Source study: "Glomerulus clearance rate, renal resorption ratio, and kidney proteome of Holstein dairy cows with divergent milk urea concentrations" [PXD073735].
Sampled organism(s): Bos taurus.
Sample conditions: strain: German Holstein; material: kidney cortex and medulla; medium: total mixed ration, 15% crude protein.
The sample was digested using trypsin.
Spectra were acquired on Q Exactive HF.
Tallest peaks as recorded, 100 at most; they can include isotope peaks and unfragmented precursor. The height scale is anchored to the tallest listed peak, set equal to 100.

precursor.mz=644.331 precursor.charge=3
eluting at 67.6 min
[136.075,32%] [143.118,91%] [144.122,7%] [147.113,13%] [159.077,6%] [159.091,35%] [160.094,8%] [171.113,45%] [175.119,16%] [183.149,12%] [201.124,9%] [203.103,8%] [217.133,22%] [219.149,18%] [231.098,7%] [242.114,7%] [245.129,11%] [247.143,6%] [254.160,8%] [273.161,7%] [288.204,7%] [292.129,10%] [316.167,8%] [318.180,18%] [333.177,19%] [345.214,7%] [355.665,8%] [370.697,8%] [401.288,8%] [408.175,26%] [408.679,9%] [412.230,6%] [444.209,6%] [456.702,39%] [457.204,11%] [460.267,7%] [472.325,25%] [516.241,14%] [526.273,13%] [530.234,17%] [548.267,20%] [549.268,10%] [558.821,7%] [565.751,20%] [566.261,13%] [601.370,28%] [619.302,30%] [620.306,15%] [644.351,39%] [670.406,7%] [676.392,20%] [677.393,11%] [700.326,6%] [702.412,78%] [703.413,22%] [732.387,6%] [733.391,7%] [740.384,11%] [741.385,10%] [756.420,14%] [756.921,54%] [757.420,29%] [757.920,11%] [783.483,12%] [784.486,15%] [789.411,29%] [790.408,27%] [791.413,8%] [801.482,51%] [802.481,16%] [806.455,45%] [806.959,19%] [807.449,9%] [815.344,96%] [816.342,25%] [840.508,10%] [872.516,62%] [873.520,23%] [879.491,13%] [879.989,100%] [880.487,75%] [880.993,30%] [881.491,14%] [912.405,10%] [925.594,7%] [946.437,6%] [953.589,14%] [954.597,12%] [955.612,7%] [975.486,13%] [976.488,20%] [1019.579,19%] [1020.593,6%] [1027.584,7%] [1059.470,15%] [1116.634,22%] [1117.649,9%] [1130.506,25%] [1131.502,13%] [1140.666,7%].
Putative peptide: RPSANC[Propionamide]DPFAVTEALIR [99%]
Calculated mass: 1929.9731 Da
Explained intensity: 37%
Bonds covered: 14 of 16
From protein: Glutamine synthetase (GLUL, P15103)
Taxon: Bos taurus
Residues the ladder does not order: R1-P2, S3-A4
Ion assignments: 175.12 (y1+), 254.16 (b2+), 288.20 (y2+), 316.17 (int(PFA)), 401.29 (y3+), 408.18 (b7++), 408.68 (b7++ isotope), 412.23 (b4+), 456.70 (b8++), 457.20 (b8++ isotope), 472.33 (y4+), 526.27 (b5+), 530.23 (b9++), 558.82 (y10++), 565.75 (b10++), 601.37 (y5+), 700.33 (b6+), 702.41 (y6+), 703.41 (y6+ isotope), 783.48 (y7-H2O+), 801.48 (y7+), 802.48 (y7+ isotope), 815.34 (b7+), 816.34 (b7+ isotope), 872.52 (y8+), 873.52 (y8+ isotope), 912.41 (b8+), 1019.58 (y9+), 1059.47 (b9+), 1116.63 (y10+), 1130.51 (b10+), 1131.50 (b10+ isotope)
Probably mixed in: AVFVGRPIIWGLASQGEK, charge 3, m/z 643.36; its peaks: 147.11 (y1+), 171.11 (b2+), 318.18 (b3+), 333.18 (y3+), 548.27 (y5+), 619.30 (y6+), 732.39 (y7+), 789.41 (y8+), 840.51 (b8+), 953.59 (b9+), 975.49 (y9+)